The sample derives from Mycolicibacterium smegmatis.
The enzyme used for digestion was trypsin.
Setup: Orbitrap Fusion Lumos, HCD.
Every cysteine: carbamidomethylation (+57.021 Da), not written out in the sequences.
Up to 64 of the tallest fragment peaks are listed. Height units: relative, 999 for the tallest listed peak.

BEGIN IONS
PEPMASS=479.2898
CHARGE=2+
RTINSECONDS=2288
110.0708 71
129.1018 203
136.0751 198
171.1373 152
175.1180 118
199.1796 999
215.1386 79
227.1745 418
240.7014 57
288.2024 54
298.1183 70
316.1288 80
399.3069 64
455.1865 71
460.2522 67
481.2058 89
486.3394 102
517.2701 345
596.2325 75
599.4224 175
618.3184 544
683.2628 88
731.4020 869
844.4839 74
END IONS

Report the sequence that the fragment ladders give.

Precursor record: m/z 479.2898 | charge 2+ | neutral mass 956.565 Da.

Start at 19.018 (water plus a proton) and follow the y series from the C-terminus:
y1 175.1180: +156.1002 = R
y? 460.2522: +285.1342 = perhaps E + R, or V + W (order unknown)
y? 517.2701: +57.0179 = G
y? 618.3184: +101.0483 = T
y? 731.4020: +113.0836 = L/I
y? 844.4839: +113.0819 = L/I
Intact peptide (MH+) less the final y ion: 113.09 = L/I

Sequence with mass gaps: LLLTG[285.1342]R. I and L are not distinguished.

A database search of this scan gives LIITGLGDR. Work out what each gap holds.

Gap 285.1342 -> LGD (285.132)
Whole peptide: calculated 956.565 Da, measured 956.565.

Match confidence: 99%
Fragment annotation: y1 = 175.1180; y4 = 460.2522; y5 = 517.2701; y6 = 618.3184; y7 = 731.4020; y8 = 844.4839; b2 = 227.1745; a2 = 199.1796; IT internal = 215.1386